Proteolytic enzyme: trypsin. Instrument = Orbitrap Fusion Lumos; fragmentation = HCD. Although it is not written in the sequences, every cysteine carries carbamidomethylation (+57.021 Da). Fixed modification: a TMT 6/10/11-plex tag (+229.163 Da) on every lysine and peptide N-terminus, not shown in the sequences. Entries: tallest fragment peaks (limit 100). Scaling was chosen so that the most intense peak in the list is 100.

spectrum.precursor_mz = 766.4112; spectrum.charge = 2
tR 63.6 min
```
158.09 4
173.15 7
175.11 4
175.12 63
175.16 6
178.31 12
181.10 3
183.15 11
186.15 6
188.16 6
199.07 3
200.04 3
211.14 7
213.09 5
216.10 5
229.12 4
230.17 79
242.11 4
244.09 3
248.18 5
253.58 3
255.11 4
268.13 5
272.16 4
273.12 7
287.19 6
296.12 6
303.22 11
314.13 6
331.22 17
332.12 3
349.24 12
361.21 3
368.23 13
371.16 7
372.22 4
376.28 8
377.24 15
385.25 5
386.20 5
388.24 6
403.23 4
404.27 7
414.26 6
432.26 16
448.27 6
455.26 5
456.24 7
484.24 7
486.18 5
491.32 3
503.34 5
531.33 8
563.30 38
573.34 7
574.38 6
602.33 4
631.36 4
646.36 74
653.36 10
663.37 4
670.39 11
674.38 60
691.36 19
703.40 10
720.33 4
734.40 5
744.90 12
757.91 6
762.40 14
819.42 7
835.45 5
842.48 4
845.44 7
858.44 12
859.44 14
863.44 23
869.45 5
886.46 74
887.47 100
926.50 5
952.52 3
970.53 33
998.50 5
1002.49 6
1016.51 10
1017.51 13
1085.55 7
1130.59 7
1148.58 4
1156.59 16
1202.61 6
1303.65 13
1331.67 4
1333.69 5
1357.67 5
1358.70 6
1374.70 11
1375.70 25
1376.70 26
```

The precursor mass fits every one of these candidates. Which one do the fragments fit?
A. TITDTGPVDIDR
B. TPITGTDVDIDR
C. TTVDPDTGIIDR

C fits best. Looking at matched b and y ions, we get 4 for A, 3 for B and 11 for C.

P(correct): 0.99
Peak annotations: 158.09 = y1-NH3 | 175.12 = y1 | 230.17 = intact tag | 272.16 = internal TGI | 273.12 = y2-NH3 | 296.12 = internal PDT-H2O | 303.22 = a1 | 314.13 = internal PDT | 331.22 = b1 | 371.16 = internal PDTG | 386.20 = y3-NH3 | 403.23 = y3 | 404.27 = a2 | 414.26 = b2-H2O | 432.26 = b2 | 484.24 = internal PDTGI | 503.34 = a3 | 531.33 = b3 | 573.34 = y5 | 646.36 = b4 | 674.38 = y6 | 858.44 = b6 | 886.46 = y8 | 998.50 = b8-H2O | 1016.51 = b8